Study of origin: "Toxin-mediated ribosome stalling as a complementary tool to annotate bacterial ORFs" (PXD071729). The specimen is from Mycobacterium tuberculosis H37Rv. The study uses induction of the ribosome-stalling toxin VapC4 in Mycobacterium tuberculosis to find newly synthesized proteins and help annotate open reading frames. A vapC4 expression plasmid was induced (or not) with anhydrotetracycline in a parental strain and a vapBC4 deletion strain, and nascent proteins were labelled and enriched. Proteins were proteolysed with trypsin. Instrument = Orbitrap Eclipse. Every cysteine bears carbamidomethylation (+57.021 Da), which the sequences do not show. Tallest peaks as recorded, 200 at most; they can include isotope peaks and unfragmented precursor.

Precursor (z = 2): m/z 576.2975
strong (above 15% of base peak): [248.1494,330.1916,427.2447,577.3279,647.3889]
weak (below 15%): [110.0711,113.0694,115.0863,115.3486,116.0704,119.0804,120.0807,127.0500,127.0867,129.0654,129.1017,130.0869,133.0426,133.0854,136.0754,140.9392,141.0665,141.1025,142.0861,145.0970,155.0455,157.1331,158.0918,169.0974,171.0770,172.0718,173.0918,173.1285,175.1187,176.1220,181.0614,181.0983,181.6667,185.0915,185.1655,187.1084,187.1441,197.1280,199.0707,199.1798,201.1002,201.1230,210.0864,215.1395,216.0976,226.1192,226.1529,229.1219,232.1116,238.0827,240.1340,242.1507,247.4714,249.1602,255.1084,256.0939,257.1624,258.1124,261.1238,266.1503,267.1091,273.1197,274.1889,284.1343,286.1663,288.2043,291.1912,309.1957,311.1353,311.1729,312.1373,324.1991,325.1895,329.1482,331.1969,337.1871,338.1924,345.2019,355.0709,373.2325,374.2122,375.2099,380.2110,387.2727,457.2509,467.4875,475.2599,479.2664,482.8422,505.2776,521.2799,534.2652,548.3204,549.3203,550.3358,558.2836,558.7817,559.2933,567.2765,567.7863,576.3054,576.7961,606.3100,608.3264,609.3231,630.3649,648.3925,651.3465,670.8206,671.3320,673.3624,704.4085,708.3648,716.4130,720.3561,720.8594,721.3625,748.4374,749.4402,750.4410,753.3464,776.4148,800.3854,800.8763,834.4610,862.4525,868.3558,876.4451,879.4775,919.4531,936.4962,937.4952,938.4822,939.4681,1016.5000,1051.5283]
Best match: TNGMTPYLVR
Certainty: very high, 99%
Error: -0.0 ppm | Explained intensity: 26% | Cleavages seen: 8 of 9 | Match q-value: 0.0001 | From protein: NLP/P60 family protein (MT1617, Q7D8A9) | Protein positions: 175-184 | Protein's organism: Mycobacterium tuberculosis | Observed mass: 1150.580 Da | Order not fixed by the main ion series: T1-N2
Assigned peaks:
175.1187,y1
274.1889,y2
387.2727,y3
550.3358,y4
647.3889,y5
324.1991,y5 2+
748.4374,y6
879.4775,y7
936.4962,y8
216.0976,b2
273.1197,b3
158.0918,y1-NH3
257.1624,y2-NH3
630.3649,y5-NH3
862.4525,y7-NH3
199.0707,b2-NH3
255.1084,b3-H2O
256.0939,b3-NH3
567.7863,p-NH3 2+
475.2599,int. TPYL
136.0754,imm Y
176.1220,y1 iso1
648.3925,y5 iso1
749.4402,y6 iso1
750.4410,y6 iso2
937.4952,y8 iso1